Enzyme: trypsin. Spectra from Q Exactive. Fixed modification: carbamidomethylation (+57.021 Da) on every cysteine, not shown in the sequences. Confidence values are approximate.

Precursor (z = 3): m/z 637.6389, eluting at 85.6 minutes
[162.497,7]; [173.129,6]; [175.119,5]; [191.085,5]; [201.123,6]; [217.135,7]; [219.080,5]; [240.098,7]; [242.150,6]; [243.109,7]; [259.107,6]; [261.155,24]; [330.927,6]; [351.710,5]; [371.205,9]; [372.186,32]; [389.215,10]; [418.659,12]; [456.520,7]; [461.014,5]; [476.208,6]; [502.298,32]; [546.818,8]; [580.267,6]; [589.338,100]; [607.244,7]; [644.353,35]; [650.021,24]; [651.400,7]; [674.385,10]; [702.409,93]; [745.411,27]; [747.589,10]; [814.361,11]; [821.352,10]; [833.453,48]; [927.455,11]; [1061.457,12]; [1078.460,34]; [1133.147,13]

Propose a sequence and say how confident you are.
MSMKEVDEQMLSIQNK, 99%

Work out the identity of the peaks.
y2 (261.155), y3 (389.215), y4 (502.298), y6 (702.409), y6²⁺ (351.710), y7 (833.453), b2 (219.080), b7 (821.352), b9 (1078.460), y3-H2O (371.205), y3-NH3 (372.186), a2 (191.085), internal LS-CO (173.129), internal LS (201.123), internal IQ (242.150), internal QN (243.109)

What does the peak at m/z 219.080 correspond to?
The peak at m/z 219.080 is b2: the first 2 residues (MS), charge 1+.

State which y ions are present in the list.
y2, y3, y4, y6 and y7.

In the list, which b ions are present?
b2, b7 and b9.